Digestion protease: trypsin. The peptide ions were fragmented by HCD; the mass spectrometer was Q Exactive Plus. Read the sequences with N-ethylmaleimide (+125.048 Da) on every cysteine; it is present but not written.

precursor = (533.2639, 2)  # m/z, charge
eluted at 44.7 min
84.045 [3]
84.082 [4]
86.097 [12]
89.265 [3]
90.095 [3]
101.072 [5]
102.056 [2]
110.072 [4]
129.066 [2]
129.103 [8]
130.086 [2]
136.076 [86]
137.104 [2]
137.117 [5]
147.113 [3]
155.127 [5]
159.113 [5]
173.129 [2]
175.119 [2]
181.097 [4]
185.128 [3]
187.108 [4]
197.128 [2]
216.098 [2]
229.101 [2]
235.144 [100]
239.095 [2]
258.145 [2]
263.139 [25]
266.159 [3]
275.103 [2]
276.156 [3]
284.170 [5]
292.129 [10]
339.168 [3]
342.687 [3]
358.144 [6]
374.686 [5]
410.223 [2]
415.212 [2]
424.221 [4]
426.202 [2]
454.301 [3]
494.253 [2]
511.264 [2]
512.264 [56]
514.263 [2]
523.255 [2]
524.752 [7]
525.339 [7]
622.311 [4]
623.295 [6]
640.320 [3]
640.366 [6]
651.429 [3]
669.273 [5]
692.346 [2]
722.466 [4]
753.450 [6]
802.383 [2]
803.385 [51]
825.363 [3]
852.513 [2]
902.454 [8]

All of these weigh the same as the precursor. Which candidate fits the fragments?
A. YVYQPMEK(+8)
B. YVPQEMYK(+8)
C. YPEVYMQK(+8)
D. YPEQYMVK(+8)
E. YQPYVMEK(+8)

A, which is YVYQPMEK(+8). How many b and y ions match? 9 for A, 4 for B, 2 for C, 2 for D and 6 for E.

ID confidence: firm, 99%
What each peak is: y1+ at 155.127, y2+ at 284.170, y3+ at 415.212, y4+ at 512.264, y5+ at 640.320, y6+ at 803.385, y7+ at 902.454, b2+ at 263.139, b3+ at 426.202, y1-H2O+ at 137.117, y2-H2O+ at 266.159, y4-H2O+ at 494.253, y5-H2O+ at 622.311, y5-NH3+ at 623.295, a2+ at 235.144, precursor-NH3++ at 524.752, internal PM at 229.101, internal YQ at 292.129, internal PME at 358.144, immonium E-H2O at 84.045, immonium Q at 101.072, immonium E at 102.056, immonium Y at 136.076